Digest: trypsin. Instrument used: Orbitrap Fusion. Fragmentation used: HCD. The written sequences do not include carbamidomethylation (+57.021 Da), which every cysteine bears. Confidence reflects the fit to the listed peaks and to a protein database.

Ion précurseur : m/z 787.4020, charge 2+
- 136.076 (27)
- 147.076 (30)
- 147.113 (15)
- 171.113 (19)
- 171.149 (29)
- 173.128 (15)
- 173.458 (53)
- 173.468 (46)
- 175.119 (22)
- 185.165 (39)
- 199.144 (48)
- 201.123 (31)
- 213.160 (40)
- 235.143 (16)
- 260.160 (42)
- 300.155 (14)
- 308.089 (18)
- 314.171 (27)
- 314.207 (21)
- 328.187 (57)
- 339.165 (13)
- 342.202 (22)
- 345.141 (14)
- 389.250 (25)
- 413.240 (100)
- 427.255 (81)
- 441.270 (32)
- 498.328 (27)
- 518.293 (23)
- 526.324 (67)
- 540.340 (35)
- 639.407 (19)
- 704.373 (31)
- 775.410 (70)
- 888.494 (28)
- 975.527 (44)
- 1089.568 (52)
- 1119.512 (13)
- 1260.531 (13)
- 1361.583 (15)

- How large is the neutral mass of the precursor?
  1572.789 Da [(m/z − 1.00728) × 2].

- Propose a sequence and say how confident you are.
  {"IGENANSIAWETIR": "near certain"}

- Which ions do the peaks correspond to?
  * 175.119 = y1
* 389.250 = y3
* 518.293 = y4
* 704.373 = y5
* 775.410 = y6
* 888.494 = y7
* 975.527 = y8
* 1089.568 = y9
* 171.113 = b2
* 300.155 = b3

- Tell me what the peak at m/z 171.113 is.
  At m/z 171.113: b2, corresponding to the first 2 residues (IG), charge 1+.

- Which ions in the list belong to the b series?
  b2 and b3.

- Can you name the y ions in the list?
  y1, y3, y4, y5, y6, y7, y8 and y9.

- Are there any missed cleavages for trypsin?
  The peptide contains none.